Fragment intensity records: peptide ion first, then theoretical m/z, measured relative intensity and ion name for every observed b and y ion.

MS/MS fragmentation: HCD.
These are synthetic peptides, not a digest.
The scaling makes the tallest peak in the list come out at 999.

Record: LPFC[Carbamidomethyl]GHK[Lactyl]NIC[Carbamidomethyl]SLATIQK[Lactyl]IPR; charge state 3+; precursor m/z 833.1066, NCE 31
175.119	535 [y1+]
211.144	334 [b2+]
272.172	736 [y2+]
357.219	271 [y5++]
358.213	131 [b3+]
464.285	66 [y7++]
513.745	23 [b8++]
585.372	264 [y4+]
712.324	306 [b6+]
713.430	225 [y5+]
826.515	270 [y6+]
912.440	36 [b7+]
927.562	498 [y7+]
998.599	999 [y8+]
1070.554	355 [y17++]
1111.683	168 [y9+]
1113.574	40 [b18++]
1198.715	228 [y10+]
1299.597	32 [b10+]
1386.629	64 [b11+]

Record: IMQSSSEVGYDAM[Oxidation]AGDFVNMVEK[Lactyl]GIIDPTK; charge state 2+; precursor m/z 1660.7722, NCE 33
147.113	171 [y1+]
245.132	102 [b2+]
248.160	149 [y2+]
345.213	999 [y3+]
373.190	202 [b3+]
460.240	308 [y4+]
573.324	167 [y5+]
743.430	415 [y7+]
862.398	140 [b8+]
943.546	273 [y8+]
1072.589	274 [y9+]
1171.657	126 [y10+]
1416.740	123 [y12+]

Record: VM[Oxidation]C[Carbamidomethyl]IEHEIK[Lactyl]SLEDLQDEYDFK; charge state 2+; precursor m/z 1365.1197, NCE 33
147.113	320 [y1+]
247.111	147 [b2+]
294.181	999 [y2+]
409.208	304 [y3+]
572.271	346 [y4+]
701.314	285 [y5+]
816.341	326 [y6+]
944.400	145 [y7+]
1040.989	97 [y16++]
1057.484	302 [y8+]
1172.511	211 [y9+]
1301.553	185 [y10+]
1414.637	137 [y11+]
1501.669	231 [y12+]
1701.785	89 [y13+]

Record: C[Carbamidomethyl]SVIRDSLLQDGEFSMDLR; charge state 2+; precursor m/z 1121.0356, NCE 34
175.119	436 [y1+]
248.070	86 [b2+]
288.203	999 [y2+]
347.138	101 [b3+]
586.808	59 [b10++]
616.324	52 [b5+]
731.350	68 [b6+]
768.371	67 [y6+]
954.435	247 [y8+]
1044.551	82 [b9+]
1287.636	212 [b11+]
1953.868	94 [b17+]

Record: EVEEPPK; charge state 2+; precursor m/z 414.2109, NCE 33
147.113	999 [y1+]
229.118	452 [b2+]
244.166	93 [y2+]
300.155	59 [y5++]
341.218	152 [y3+]
358.161	208 [b3+]
487.203	29 [b4+]